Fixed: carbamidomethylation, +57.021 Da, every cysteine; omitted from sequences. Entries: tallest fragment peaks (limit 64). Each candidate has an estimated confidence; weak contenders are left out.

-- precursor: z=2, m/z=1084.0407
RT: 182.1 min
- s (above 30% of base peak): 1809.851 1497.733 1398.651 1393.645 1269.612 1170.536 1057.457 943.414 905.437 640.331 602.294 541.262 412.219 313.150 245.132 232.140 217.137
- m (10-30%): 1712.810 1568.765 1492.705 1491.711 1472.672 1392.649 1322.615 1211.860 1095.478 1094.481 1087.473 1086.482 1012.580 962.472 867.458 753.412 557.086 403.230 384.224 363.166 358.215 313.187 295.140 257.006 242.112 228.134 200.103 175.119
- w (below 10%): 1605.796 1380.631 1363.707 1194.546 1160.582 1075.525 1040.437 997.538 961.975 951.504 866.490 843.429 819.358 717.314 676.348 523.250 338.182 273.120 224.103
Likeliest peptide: no peptide assigned
Observed mass: 2166.067 Da

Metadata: The sample was prepared from Phormidium sp. OSCR. Conditions of this sample: material: cell pellet; treatment: 13C-bicarbonate (2% 13C); setting: stirred photobioreactor, 16:8 h light:dark. Proteins were digested with trypsin. Fragmentation was carried out by HCD, with Q Exactive as the instrument.